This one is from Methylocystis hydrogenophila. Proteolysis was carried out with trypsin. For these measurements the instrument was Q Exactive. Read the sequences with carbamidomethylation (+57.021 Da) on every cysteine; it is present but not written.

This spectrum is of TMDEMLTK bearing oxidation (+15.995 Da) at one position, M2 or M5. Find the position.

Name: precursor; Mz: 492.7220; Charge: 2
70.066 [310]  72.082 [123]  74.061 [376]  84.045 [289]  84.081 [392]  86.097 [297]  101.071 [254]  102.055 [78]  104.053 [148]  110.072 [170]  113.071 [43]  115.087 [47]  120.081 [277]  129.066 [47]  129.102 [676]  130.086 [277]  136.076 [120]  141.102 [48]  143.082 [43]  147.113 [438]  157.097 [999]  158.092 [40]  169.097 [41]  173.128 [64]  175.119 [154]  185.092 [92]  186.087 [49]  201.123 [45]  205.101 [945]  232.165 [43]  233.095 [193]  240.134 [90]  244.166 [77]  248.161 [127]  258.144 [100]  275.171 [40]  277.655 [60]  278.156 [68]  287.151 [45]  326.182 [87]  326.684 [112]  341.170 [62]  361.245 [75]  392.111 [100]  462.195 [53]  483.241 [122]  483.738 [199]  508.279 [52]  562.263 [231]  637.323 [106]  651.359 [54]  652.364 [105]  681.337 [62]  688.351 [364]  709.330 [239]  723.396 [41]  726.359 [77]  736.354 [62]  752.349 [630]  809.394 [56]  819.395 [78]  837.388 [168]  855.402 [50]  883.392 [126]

The site that agrees with b2+ at 233.095, y5+ at 637.323 and y6+ at 752.349 is M5 and not M2. Site assignment: M5 (TMDEM(+15.99)LTK).

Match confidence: high
Marked peaks: 74.061 = a1+, 84.045 = E-H2O immonium, 84.081 = K-NH3 immonium, 86.097 = L/I immonium, 102.055 = E immonium, 104.053 = M immonium, 129.102 = y1-H2O+, 130.086 = y1-NH3+, 147.113 = y1+, 205.101 = a2+, 233.095 = b2+, 248.161 = y2+, 361.245 = y3+, 392.111 = DEM(+15.99) internal, 508.279 = y4+, 637.323 = y5+, 688.351 = y6-CH4SO+, 752.349 = y6+, 819.395 = y7-CH4SO+, 883.392 = y7+